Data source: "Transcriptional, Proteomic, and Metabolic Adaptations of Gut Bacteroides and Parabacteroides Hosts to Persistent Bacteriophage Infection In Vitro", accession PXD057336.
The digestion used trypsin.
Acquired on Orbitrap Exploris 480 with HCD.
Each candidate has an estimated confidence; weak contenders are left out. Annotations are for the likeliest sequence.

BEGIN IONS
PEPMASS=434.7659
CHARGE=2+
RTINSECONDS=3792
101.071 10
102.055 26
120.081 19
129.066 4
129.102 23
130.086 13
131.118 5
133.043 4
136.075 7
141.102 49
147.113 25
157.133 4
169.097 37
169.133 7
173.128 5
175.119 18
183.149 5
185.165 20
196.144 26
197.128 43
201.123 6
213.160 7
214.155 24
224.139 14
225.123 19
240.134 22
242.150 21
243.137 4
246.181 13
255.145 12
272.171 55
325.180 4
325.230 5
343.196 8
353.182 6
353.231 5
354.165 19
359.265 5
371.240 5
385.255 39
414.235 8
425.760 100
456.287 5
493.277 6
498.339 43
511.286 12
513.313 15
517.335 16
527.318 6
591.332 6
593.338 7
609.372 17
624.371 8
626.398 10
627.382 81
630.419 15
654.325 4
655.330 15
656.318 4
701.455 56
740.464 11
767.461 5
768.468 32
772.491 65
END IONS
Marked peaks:
101.07 → a1
102.06 → Imm-E
175.12 → y1
214.16 → a2
224.14 → b2-H2O
225.12 → b2-NH3
242.15 → b2
255.15 → y2-NH3
272.17 → y2
343.20 → a3
353.18 → b3-H2O
354.17 → b3-NH3
385.26 → y3
425.76 → prec-H2O++
498.34 → y4
609.37 → y5-H2O
627.38 → y5
740.46 → y6
Hits:
* QLELLPR	almost certain
PTMs: none; Formula: C39H69N11O11; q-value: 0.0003; From protein: Histidinol dehydrogenase (hisD, A0A6N2SYV5); Location: 284-290; Organism: Bacteroides intestinalis; Precursor neutral mass: 867.517 Da; Residues whose order the peaks leave open: none